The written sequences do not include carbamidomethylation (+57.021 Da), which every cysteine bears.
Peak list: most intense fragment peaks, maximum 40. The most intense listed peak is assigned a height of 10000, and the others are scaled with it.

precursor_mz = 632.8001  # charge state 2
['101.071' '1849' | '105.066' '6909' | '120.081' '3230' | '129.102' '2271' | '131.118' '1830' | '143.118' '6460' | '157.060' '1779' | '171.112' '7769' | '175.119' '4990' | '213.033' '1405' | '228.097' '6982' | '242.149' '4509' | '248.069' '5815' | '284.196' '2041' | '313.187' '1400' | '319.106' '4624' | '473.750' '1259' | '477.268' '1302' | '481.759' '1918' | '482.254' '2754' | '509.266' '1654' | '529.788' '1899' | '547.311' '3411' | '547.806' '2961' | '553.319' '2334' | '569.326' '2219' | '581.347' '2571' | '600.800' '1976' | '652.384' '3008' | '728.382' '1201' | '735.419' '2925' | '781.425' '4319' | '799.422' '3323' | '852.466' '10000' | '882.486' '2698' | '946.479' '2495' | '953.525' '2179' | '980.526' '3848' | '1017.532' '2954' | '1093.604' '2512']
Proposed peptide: SCAFAM(ox)GHLVR (confidence 99%)
Theoretical neutral mass: 1263.5852 Da; Error: +0.3 ppm; Taxon: Homo sapiens; Neutral mass: 1263.586 Da; Stretches of unproven order: S1-C2, G7-V10
Annotated peaks: Imm-F = 120.081; y1 = 175.119; b2 = 248.069; b3 = 319.106; y8^2+ = 473.750; y9-CH4SO^2+ = 477.268; y9^2+ = 509.266; y5 = 581.347; prec-CH4SO^2+ = 600.800; y6 = 728.382; y7-CH4SO = 735.419; y7 = 799.422; y8-CH4SO = 882.486; y8 = 946.479; y9-CH4SO = 953.525; y9 = 1017.532

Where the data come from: The specimen is from Homo sapiens. Measured on Q Exactive.